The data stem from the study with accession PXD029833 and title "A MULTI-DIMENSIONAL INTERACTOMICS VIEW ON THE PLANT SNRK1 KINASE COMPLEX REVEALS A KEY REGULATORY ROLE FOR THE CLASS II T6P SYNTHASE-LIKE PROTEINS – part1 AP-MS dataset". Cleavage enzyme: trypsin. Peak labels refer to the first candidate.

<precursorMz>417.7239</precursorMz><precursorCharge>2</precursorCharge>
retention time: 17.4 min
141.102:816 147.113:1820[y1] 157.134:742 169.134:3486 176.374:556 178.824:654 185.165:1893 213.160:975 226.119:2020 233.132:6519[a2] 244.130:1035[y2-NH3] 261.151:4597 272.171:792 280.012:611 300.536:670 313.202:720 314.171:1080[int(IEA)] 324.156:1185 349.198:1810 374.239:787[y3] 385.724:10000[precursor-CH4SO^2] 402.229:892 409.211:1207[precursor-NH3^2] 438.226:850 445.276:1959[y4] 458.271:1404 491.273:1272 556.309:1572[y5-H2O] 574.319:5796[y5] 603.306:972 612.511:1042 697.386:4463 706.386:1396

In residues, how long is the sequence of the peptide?
7 residues long.

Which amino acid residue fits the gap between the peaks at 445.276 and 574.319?
The match is glutamate (E): gap 129.043, residue mass 129.043.

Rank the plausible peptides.
1. M[Oxidation]IEALNK (firm, 99%)

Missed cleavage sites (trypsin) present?
No, none.

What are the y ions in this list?
y1, y3, y4 and y5.